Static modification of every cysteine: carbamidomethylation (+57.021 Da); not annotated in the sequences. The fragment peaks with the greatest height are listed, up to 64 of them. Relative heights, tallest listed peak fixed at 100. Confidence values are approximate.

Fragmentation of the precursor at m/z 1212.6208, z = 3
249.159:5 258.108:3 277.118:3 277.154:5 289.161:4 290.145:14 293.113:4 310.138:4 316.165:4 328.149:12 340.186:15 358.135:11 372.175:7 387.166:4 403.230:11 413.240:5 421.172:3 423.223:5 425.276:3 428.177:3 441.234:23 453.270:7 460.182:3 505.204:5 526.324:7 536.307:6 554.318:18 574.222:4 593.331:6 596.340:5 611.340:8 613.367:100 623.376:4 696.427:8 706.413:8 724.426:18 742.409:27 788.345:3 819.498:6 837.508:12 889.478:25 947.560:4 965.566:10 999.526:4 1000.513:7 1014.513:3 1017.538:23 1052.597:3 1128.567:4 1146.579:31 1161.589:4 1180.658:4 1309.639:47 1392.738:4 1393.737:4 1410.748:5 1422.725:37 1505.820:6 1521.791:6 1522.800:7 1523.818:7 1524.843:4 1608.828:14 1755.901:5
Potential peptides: {"TPELIGLLQSQETINDQFSVLYEQFEPLLDR": "99%"}
Precursor mass error: -0.0 ppm
Explained intensity: 93%
Bonds covered: 23 of 30
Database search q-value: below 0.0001
Protein's organism: Aliivibrio salmonicida
Precursor neutral mass: 3634.841 Da
Stretches of unproven order: T1-E3, E12-T13, N15-Q17, P27-L28, D30-R31
Peak annotations:
613.367  y5
1309.639  y10
1422.725  y11
1146.579  y9
742.409  y6
889.478  y7
1017.538  y8
441.234  b4
724.426  b7
554.318  b5
340.186  int. PEL
1608.828  y13
290.145  y2
837.508  b8
328.149  b3
403.230  y3
358.135  int. NDQ
965.566  b9
706.413  b7-H2O
696.427  a7
611.340  b6
453.270  int. PELI
526.324  a5
1523.818  b14
1000.513  y8-NH3
1522.800  y12 isotope
1521.791  y12
819.498  b8-H2O
536.307  b5-H2O
593.331  b6-H2O
1505.820  b14-H2O
1755.901  y14
423.223  b4-H2O
1410.748  b13
249.159  int. LY-CO
413.240  a4
277.154  int. LY
596.340  y5-NH3
505.204  int. NDQF
623.376  int. PELIGL
293.113  int. YE
1393.737  b13-H2O isotope
1392.738  b13-H2O
947.560  b9-H2O
1180.658  b11
999.526  y8-H2O
1128.567  y9-H2O
310.138  b3-H2O
277.118  int. FE
258.108  int. QE
421.172  int. YEQ
1052.597  b10

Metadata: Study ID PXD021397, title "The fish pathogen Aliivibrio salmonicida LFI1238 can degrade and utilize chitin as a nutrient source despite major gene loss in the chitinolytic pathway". Sample source (organism): Aliivibrio salmonicida LFI1238. Experimental condition: strain: LFI1238; medium: minimal medium with 1% beta-chitin as sole carbon source; time: mid-exponential phase. Peptides were generated by digestion with trypsin. Acquisition: HCD on Q Exactive.